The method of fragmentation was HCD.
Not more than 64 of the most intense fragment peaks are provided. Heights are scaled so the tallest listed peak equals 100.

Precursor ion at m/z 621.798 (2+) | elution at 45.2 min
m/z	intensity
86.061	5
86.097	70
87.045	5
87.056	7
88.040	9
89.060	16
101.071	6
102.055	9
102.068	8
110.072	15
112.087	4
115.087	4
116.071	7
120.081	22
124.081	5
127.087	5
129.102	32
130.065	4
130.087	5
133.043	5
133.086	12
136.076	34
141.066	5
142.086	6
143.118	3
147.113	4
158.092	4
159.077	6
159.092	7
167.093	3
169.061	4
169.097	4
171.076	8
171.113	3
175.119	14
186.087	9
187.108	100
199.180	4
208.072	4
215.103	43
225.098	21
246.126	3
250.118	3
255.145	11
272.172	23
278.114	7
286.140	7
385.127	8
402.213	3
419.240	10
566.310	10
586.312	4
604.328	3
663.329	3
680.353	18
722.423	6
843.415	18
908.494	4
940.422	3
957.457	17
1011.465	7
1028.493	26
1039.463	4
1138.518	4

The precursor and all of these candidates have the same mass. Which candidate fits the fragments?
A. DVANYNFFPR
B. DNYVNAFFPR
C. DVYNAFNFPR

A. Number of matched b and y ions: 10 for A, 4 for B and 6 for C.

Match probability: 99%
Matched peaks:
175.12: y1
272.17: y2
419.24: y3
566.31: y4
680.35: y5
843.42: y6
957.46: y7
1028.49: y8
215.10: b2
286.14: b3
158.09: y1-NH3
255.15: y2-NH3
402.21: y3-NH3
663.33: y5-NH3
1011.47: y8-NH3
88.04: a1
187.11: a2
143.12: int. VA-CO
171.11: int. VA
186.09: int. AN
250.12: int. NY-CO
278.11: int. NY
87.06: N immonium
112.09: R-NH3 immonium
120.08: F immonium
136.08: Y immonium